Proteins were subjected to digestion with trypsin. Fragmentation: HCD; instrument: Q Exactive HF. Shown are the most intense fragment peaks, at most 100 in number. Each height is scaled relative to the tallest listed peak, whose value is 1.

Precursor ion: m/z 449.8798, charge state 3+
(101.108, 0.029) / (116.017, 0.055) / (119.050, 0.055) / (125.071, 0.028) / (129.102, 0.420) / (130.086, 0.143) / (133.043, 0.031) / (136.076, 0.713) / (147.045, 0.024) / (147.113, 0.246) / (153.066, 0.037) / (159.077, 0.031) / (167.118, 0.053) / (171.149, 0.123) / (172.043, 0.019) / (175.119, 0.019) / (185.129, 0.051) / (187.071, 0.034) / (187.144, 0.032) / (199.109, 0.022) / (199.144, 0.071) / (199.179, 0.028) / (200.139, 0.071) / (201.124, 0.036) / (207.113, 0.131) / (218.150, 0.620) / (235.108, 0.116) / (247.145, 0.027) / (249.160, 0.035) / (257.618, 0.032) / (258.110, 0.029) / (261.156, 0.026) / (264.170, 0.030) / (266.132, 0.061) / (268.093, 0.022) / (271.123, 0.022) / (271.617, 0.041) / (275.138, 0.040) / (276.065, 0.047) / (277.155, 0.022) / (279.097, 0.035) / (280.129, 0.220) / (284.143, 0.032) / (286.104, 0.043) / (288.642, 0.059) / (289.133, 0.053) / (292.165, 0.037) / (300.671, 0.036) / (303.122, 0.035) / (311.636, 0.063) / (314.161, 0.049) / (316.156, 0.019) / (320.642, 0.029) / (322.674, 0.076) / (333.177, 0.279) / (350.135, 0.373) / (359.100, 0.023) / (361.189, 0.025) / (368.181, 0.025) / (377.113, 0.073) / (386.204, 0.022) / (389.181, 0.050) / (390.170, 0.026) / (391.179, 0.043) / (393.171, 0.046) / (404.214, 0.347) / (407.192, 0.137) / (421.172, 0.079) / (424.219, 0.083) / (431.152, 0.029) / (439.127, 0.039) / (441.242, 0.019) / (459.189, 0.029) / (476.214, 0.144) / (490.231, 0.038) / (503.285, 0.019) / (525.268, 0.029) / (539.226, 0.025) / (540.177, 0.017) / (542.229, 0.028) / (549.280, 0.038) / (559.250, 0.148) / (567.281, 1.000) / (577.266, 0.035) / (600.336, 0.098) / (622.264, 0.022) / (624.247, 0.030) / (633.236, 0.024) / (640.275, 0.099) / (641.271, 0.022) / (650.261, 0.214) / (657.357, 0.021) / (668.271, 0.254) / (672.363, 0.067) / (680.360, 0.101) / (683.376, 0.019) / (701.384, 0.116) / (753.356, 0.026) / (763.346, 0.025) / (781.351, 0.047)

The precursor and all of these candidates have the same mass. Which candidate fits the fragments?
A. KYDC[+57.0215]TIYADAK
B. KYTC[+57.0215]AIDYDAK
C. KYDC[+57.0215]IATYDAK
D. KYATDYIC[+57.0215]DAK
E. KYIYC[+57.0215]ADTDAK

Option: A; peptide: KYDC[+57.0215]TIYADAK. Matched ions (b and y): 12 for A, 4 for B, 5 for C, 4 for D and 4 for E.

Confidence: almost certain
Peak identities:
- a1, 101.11
- y1-H2O, 129.10
- y1-NH3, 130.09
- imm(C(cam)), 133.04
- imm(Y), 136.08
- y1, 147.11
- internal-AD-CO, 159.08
- internal-AD, 187.07
- y2-H2O, 200.14
- y2-NH3, 201.12
- internal-YA-CO, 207.11
- y2, 218.15
- internal-YA, 235.11
- internal-IY-CO, 249.16
- internal-ADA, 258.11
- a2, 264.17
- b2-NH3, 275.14
- internal-DC[+57.0215], 276.07
- internal-IY, 277.16
- internal-YD, 279.10
- y5++, 284.14
- b2, 292.17
- y3, 333.18
- internal-YAD, 350.14
- internal-DC[+57.0215]T-H2O, 359.10
- internal-DC[+57.0215]T, 377.11
- y4-H2O, 386.20
- b3-H2O, 389.18
- b3-NH3, 390.17
- b6++, 391.18
- y4, 404.21
- b3, 407.19
- internal-YADA, 421.17
- internal-YDC[+57.0215], 439.13
- internal-YDC[+57.0215]T, 540.18
- y5, 567.28
- a5, 640.28
- b5-H2O, 650.26
- b5, 668.27
- y6, 680.36
- a6, 753.36
- b6-H2O, 763.35
- b6, 781.35